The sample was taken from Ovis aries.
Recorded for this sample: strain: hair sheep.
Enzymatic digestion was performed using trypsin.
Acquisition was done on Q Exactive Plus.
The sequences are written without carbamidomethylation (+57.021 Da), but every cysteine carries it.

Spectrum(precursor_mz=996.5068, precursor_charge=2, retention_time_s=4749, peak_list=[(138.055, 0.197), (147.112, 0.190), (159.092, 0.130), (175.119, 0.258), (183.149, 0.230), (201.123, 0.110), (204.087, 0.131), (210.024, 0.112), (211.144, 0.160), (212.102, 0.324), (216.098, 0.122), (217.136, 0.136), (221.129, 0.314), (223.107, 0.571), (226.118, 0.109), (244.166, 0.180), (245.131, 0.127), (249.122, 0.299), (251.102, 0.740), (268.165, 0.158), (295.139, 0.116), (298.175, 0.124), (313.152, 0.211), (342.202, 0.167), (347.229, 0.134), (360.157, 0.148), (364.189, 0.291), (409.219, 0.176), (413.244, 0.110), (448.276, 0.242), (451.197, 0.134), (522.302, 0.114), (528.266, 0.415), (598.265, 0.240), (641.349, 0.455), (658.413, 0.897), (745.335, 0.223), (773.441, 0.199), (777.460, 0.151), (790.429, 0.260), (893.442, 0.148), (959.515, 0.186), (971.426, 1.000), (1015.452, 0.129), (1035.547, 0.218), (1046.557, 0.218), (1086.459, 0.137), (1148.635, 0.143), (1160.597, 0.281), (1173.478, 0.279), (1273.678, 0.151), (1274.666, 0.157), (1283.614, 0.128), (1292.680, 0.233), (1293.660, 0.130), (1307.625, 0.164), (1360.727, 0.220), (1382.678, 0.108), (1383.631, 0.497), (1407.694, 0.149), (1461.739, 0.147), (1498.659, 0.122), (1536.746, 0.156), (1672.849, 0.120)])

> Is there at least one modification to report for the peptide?
The answer is no.

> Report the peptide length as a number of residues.
Its length is 18 residues.

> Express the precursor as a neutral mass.
Applying (m/z − 1.00728) × 2 yields 1990.999 Da.

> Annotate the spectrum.
- 147.112: y1
- 159.092: imm. W
- 221.129: a2
- 249.122: b2
- 295.139: PNT-H2O internal
- 313.152: PNT internal
- 347.229: y3
- 448.276: y4
- 658.413: y6
- 773.441: y7
- 959.515: y8
- 1046.557: y9
- 1160.597: y10
- 1273.678: y11
- 1360.727: y12
- 1461.739: y13
- 1672.849: y15

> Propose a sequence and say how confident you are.
TFAPNTSLNSWDPITSLK
Match confidence: 99%